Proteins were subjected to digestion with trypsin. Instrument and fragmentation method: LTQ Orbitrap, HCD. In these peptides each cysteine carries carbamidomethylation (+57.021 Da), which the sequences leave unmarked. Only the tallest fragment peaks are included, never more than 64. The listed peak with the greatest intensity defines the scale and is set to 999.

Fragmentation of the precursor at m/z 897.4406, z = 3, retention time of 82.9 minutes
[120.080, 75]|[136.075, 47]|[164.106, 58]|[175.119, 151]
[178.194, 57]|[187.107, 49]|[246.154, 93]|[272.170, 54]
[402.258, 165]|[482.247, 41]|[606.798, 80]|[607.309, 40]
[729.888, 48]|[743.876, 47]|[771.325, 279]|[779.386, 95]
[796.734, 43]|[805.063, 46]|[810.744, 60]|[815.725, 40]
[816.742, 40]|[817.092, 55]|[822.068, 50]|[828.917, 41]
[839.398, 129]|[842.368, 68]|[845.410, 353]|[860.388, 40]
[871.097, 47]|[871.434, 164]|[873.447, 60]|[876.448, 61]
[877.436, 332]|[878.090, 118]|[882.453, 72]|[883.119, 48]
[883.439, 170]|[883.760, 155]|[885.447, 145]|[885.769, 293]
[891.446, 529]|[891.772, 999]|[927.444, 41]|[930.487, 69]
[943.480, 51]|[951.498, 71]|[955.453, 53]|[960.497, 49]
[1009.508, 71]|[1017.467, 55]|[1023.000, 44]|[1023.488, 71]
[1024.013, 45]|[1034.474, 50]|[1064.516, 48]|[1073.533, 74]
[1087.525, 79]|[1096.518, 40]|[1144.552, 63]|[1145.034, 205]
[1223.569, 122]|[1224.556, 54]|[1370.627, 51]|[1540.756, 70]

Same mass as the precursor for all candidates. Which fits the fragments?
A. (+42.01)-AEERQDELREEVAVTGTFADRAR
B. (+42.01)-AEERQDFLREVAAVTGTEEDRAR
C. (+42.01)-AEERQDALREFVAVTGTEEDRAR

Answer: C

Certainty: very strong
Annotation:
120.080,immonium F
175.119,y(1)
246.154,y(2)
402.258,y(3)
743.876,b(12)++
771.325,b(6)
779.386,b(13)++
816.742,y(21)+++
828.917,b(14)++
842.368,b(7)
891.446,prec-H2O+++
891.772,prec-NH3+++
951.498,y(17)-H2O++
955.453,b(8)
960.497,y(17)++
1009.508,y(18)-NH3++
1017.467,y(9)-NH3
1023.000,b(18)++
1034.474,y(9)
1073.533,y(19)-NH3++
1087.525,b(19)++
1145.034,b(20)++
1223.569,b(10)-NH3
1370.627,b(11)-NH3
1540.756,b(13)-NH3